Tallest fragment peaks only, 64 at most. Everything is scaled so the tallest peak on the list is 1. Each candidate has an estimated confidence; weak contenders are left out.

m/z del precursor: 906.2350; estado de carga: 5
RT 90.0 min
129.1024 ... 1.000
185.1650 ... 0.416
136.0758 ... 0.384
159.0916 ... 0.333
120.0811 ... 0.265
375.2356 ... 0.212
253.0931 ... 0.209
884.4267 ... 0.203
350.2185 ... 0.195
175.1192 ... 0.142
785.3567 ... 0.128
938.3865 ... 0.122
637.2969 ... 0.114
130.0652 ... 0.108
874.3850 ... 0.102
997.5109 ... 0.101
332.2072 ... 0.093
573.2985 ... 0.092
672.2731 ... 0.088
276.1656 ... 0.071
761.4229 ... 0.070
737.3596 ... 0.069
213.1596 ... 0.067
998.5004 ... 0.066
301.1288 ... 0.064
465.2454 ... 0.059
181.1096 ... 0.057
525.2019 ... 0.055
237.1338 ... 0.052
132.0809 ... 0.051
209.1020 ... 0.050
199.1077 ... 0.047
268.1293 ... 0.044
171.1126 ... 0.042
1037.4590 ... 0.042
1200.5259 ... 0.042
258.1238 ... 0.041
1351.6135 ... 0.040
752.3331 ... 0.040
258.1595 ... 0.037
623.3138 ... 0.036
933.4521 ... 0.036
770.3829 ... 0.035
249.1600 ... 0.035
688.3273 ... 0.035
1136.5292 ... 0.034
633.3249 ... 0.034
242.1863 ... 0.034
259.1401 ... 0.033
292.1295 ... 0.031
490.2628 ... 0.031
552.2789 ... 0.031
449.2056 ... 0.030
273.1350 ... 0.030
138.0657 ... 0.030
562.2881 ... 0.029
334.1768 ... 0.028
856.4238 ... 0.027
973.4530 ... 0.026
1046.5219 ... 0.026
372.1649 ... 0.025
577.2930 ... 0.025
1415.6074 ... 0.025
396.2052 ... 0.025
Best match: LVHDSANFIKPTSYLAHYLGYAWVGGNHSQYVGEDM[Oxidation]DVTR
Conf.: 0.90
Alternative assignments: none
Mods: oxidation on M36; Calculated mass: 4526.1390 Da; Mass error: -0.1 ppm; Bonds covered: 17 of 39; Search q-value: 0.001; Protein match: Beta-barrel pore-forming toxin aerolysin (aerA, A0AAW7IBK9); Observed mass: 4526.139 Da
Assignments:
- F immonium, 120.08
- Y immonium, 136.08
- W immonium, 159.09
- int LG, 171.11
- y1+, 175.12
- int AH-CO, 181.11
- a2+, 185.17
- int PT, 199.11
- int AH, 209.10
- b2+, 213.16
- int VH, 237.13
- int IK, 242.19
- int HD, 253.09
- int AW, 258.12
- y2-H2O+, 258.16
- y2-NH3+, 259.14
- int HY-CO, 273.14
- y2+, 276.17
- int QY, 292.13
- int HY, 301.13
- b3-H2O+, 332.21
- int YLG, 334.18
- b3+, 350.22
- int AHY, 372.16
- y3+, 375.24
- int PTSY, 449.21
- b4+, 465.25
- y4+, 490.26
- b5+, 552.28
- int PTSYL, 562.29
- y5-CH4SO+, 573.30
- b6+, 623.31
- int PTSYLA, 633.32
- y5+, 637.30
- y6-CH4SO+, 688.33
- b7+, 737.36
- y8-CH4SO+, 874.39
- b8+, 884.43
- y8+, 938.39
- y9-CH4SO+, 973.45
- b9+, 997.51
- y9+, 1037.46
- y10-CH4SO+, 1136.53
- y10+, 1200.53
- y12-CH4SO+, 1351.61
- y12+, 1415.61

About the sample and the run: Organisms in this study: Aeromonas bestiarum and Aeromonas rivuli. Recorded for this sample: strain: DSM 13956; material: culture supernatant (secretome); medium: M9 minimal medium with amorphous chitin 0.5 g/L. Proteins were subjected to digestion with trypsin. Instrument: Q Exactive HF, HCD.